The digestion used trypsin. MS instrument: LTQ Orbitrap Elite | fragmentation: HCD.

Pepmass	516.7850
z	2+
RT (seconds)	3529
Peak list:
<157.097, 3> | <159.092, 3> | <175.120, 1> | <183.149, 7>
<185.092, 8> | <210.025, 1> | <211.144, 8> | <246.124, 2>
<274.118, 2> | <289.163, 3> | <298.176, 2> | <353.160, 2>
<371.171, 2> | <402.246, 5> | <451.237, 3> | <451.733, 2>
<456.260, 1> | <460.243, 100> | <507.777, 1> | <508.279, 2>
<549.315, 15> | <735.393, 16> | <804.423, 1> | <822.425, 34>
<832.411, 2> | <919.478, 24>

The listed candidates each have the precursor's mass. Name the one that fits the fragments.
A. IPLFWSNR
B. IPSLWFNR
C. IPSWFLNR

Select C (IPSWFLNR).

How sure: very strong, 99%
Peak annotations:
ion	m/z
int(PS-CO)	157.097
imm. W	159.092
y1	175.120
a2	183.149
int(PS)	185.092
b2	211.144
int(SW-CO)	246.124
int(SW)	274.118
y2	289.163
b3	298.176
int(PSW-H2O)	353.160
int(PSW)	371.171
y3	402.246
y7-H2O++	451.237
y7-NH3++	451.733
y7++	460.243
prec-H2O++	507.777
prec-H2O++ iso1	508.279
y4	549.315
y5	735.393
y6	822.425
y7	919.478